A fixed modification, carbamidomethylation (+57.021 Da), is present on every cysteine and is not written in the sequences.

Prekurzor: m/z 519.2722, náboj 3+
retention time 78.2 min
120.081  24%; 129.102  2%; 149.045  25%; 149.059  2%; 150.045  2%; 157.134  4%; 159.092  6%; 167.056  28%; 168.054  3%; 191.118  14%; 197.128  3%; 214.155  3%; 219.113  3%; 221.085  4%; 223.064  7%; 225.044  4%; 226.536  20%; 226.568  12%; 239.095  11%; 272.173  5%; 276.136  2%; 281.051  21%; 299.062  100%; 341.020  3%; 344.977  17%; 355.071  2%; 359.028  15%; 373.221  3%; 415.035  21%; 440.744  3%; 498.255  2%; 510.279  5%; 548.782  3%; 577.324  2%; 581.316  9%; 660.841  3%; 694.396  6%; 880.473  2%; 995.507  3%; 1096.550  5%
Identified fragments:
mz,ion
272.173,y2 +PR
373.221,y3 +T
510.279,y4 +H
581.316,y5 +A
694.396,y6 +L
880.473,y7 +W
440.744,y7(2+)
995.507,y8 +D
498.255,y8(2+)
1096.550,y9 +T
548.782,y9(2+)
219.113,b2 +AF
660.841,y11-NH3(2+)
191.118,a2
120.081,imm(F)
159.092,imm(W)
Interpretation: AFQLTDWLAHTPR (confidence 99%)
Formula: C72H106N20O19
Precursor error: +0.3 ppm
Intensity explained: 24%
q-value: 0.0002
Measured neutral mass: 1554.795 Da

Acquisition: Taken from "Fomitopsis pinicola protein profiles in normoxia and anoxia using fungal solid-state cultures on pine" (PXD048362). Sample species: Fomitopsis pinicola. Shotgun proteomics compared the brown-rot fungus Fomitopsis pinicola grown in solid-state culture on pine wood under normoxia (air) and anoxia (nitrogen). The aim was to characterise the molecular changes, including wood-degrading enzymes, induced by each atmosphere. Protease: trypsin. These spectra were measured on Orbitrap Exploris 480.